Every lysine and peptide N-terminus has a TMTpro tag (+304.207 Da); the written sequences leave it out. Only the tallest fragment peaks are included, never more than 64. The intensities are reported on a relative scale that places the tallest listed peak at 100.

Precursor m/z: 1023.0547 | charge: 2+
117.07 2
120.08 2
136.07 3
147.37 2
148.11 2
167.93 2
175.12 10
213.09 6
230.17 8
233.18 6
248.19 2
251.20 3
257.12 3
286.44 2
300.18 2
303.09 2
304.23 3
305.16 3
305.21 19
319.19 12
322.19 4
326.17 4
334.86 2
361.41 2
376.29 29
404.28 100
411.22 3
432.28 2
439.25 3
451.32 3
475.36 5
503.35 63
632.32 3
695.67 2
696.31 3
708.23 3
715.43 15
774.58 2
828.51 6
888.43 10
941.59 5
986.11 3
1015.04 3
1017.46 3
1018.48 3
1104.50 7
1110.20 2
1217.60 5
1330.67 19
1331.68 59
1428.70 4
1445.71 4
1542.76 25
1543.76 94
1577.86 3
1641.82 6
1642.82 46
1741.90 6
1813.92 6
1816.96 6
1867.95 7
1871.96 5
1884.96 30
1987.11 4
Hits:
1. VVPDLISEQQYFFR	0.99
Mods: only the fixed ones
Precursor error: -0.3 ppm
Matched intensity: 50%
Source protein: Titin (Ttn, A2ASS6)
Protein's organism: Mus musculus
Measured neutral mass: 2044.095 Da
Peptide ends: one end was not made by the enzyme
Order not shown by the fragments: S7-E8, Y11-F12
Fragment annotation:
b1	404.28
b2	503.35
a1	376.29
y12	1542.76
cleaved tag	305.21
y10	1330.67
b4	715.43
y1	175.12
y6	888.43
y8	1104.50
b5	828.51
y13	1641.82
internal-PD	213.09
y9	1217.60
a2	475.36
b6	941.59
internal-PDL	326.17
y2	322.19
y11	1445.71
imm. Y	136.07
y4	632.32
y2-17	305.16
internal-QQ	257.12
internal-PDLI	439.25
imm. F	120.08

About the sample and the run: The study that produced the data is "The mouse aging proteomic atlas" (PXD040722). Sample origin: Mus musculus. Conditions of this sample: strain: C57BL/6J; genotype: wild type; mixed in run: ages 6, 15, 24 and 30 months. Protease used: trypsin. Instrument for these spectra: Orbitrap Fusion Lumos.